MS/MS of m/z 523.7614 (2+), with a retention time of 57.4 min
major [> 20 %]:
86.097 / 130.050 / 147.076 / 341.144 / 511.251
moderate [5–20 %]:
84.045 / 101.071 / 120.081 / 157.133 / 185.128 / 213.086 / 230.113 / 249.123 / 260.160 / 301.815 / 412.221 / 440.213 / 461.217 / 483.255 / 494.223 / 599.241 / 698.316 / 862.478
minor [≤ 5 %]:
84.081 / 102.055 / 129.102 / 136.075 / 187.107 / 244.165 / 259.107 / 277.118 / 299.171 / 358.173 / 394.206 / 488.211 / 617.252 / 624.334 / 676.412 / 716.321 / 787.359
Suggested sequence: EFPDQVAIQ (confidence 98%)
Mods: none; Chemical formula: C47H71N11O16; Monoisotopic mass: 1045.5080 Da; Mass error: +0.2 ppm; Backbone bonds with an ion: 5 of 8; Protein: Alpha-1,4 glucan phosphorylase (SMACR_09126, A0A8S8ZGG3); Location: 378-386; Taxon: Sordaria macrospora; Precursor neutral mass: 1045.508 Da; Cleavage: one end was not made by the enzyme
Interpreted peaks:
147.076	y1
130.050	y1-NH3
86.097	imm L/I
341.144	internal-PDQ
511.251	internal-PDQVA
249.123	a2
440.213	internal-PDQV
260.160	y2
157.133	internal-AI-CO
84.045	imm E-H2O
120.081	imm F
698.316	b6-H2O
213.086	internal-PD
101.071	imm Q
599.241	b5-H2O
185.128	internal-AI
488.211	internal-FPDQ
787.359	b7
624.334	internal-PDQVAI
617.252	b5
102.055	a1
277.118	b2
259.107	b2-H2O
716.321	b6
299.171	internal-QVA

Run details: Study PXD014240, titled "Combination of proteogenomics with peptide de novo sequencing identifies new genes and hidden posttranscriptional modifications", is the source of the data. The biological source of the sample is Sordaria macrospora. Sample details: strain: R19027 (wild type); genotype: wild type; genome: PRJNA391581; material: mycelium; time: 7 days; medium: BMM liquid medium; method: trypsin digestion, pH 8. Proteolysis was carried out with trypsin.